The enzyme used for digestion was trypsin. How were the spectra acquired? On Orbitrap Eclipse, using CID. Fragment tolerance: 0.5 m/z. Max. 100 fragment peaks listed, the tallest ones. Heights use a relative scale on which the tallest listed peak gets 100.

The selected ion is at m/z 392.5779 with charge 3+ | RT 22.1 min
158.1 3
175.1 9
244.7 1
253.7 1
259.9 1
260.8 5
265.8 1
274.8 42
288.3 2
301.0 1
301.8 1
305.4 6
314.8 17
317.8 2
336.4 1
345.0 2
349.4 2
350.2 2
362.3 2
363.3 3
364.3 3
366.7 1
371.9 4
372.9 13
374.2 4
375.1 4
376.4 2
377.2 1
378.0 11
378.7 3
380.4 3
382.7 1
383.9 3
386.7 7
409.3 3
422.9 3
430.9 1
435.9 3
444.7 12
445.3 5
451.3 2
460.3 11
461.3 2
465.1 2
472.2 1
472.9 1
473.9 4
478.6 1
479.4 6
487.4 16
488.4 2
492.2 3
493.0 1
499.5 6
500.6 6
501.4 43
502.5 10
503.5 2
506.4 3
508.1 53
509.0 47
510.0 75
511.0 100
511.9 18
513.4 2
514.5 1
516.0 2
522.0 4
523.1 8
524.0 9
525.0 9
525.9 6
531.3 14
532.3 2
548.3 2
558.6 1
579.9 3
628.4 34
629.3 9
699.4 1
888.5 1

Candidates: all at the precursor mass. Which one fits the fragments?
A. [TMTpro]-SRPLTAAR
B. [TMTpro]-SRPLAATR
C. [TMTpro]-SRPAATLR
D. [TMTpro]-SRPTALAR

The answer is [TMTpro]-SRPAATLR, option C.

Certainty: 95%
Fragment matches: 158.1 -> y1-NH3, 175.1 -> y1, 274.8 -> b2(2+), 314.8 -> y6(2+), 364.3 -> a1, 444.7 -> b6(2+), 460.3 -> y4, 461.3 -> y4 iso1, 501.4 -> b7(2+), 531.3 -> y5, 532.3 -> y5 iso1, 628.4 -> y6, 629.3 -> y6 iso1